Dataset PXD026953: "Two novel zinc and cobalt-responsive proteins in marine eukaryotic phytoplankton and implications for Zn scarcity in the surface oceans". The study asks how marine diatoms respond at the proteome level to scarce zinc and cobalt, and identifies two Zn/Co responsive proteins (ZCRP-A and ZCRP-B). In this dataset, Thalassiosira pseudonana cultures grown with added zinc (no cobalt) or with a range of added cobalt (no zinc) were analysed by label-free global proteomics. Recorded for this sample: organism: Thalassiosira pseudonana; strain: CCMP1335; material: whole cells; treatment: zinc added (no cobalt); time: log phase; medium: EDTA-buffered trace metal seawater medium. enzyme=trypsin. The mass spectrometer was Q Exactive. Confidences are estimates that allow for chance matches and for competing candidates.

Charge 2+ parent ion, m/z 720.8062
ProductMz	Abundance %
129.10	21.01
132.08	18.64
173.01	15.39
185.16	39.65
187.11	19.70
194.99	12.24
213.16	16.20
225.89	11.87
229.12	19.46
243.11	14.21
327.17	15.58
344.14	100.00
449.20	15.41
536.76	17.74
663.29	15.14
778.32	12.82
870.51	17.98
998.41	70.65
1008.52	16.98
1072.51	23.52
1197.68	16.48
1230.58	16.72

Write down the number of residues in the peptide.
The peptide has 13 residues.

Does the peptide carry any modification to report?
Yes, carbamidomethylation on C12.

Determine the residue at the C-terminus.
R, arginine.

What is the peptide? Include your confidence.
LDDVGYDDVGGC[+57.0215]R (99%)

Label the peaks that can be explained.
b3 = 344.14 | y9 = 998.41 | b2 = 229.12 | y4 = 449.20 | b6 = 663.29 | b7 = 778.32